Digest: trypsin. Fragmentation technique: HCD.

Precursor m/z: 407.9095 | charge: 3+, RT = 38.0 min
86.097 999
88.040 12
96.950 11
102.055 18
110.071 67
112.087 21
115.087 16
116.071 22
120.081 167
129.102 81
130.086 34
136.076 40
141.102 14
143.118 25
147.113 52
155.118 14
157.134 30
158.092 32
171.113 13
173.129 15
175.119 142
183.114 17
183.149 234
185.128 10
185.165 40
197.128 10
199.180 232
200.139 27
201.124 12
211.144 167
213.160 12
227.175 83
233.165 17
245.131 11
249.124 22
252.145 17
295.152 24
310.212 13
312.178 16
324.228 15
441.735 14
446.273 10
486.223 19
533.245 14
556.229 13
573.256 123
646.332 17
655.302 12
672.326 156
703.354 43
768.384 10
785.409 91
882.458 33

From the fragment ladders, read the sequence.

Precursor m/z 407.9095 at 3+ works out to 1220.707 Da neutral mass.

y series read C-terminus first; origin at water plus a proton (19.018):
y1 175.119: +156.101 = R
y2 312.178: +137.059 = H
y? 486.223: +174.045 = a gap consistent with S + S
y? 573.256: +87.033 = S
y? 672.326: +99.070 = V
y? 785.409: +113.083 = L/I
y? 882.458: +97.049 = P
How far from the last y ion to MH+? 339.26 = a gap that this step does not resolve

From these steps alone: {339.26}PLVS{174.045}HR. Any L could be I.

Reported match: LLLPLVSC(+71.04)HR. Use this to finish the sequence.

339.26: LLL, 339.252 by calculation
174.045: C(+71.04), 174.046 by calculation
Its calculated mass is 1220.706 Da, and the precursor gives 1220.707.

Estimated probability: 0.90
Matched peaks:
86.097: immonium L/I
183.149: int LP-CO
199.180: a(2)
211.144: int LP
672.326: y(5)
175.119: y(1)
573.256: y(4)
785.409: y(6)
227.175: b(2)
110.071: immonium H
185.165: int LV-CO
882.458: y(7)
158.092: y(1)-NH3
295.152: y(2)-NH3
112.087: immonium R-NH3
486.223: y(3)
312.178: y(2)
324.228: int LLP
441.735: y(7)++
556.229: y(4)-NH3
310.212: int PLV
213.160: int LV
655.302: y(5)-NH3
768.384: y(6)-NH3